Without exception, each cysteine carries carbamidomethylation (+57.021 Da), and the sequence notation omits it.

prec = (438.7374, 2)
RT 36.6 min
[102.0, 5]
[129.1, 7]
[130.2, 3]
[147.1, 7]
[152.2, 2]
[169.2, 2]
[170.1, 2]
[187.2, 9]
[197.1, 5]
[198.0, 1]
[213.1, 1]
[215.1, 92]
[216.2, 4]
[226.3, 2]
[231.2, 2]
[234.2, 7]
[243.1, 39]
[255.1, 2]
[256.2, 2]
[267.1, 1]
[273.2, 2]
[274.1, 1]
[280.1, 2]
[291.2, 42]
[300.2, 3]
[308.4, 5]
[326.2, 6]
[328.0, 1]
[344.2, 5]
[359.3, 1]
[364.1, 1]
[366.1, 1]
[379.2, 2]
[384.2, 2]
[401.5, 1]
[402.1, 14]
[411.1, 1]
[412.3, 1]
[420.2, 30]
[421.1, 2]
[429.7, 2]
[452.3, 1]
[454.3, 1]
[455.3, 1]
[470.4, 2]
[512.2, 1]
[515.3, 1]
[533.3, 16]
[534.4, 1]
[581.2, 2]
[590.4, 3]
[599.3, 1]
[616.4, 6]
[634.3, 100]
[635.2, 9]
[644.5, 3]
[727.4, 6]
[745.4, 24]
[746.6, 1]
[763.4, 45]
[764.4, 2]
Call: LETLEGSK
Conf.: 99%
Modifications: none; Formula: C37H65N9O15; Calculated monoisotopic mass: 875.4600 Da; Explained intensity: 83%; Cleavages seen: 7 of 7; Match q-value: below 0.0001; Residues whose order the peaks leave open: none
Fragment ions: y1-H2O = 129.1; y1 = 147.1; a2 = 215.1; y2 = 234.2; b2 = 243.1; y3 = 291.2; b3-H2O = 326.2; b3 = 344.2; y4-H2O = 402.1; y4 = 420.2; y4+i = 421.1; p-H2O(2+) = 429.7; y5 = 533.3; y5+i = 534.4; y6-H2O = 616.4; y6 = 634.3; y6+i = 635.2; y7-H2O = 745.4; y7 = 763.4; y7+i = 764.4

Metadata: Organism(s): Salmonella phage SPN3US. Experimental condition: material: cells; medium: M9CA medium with glucose. Enzyme: trypsin. Data were collected on Orbitrap Fusion Lumos. MS2 resolution: low (0.5 m/z tolerance).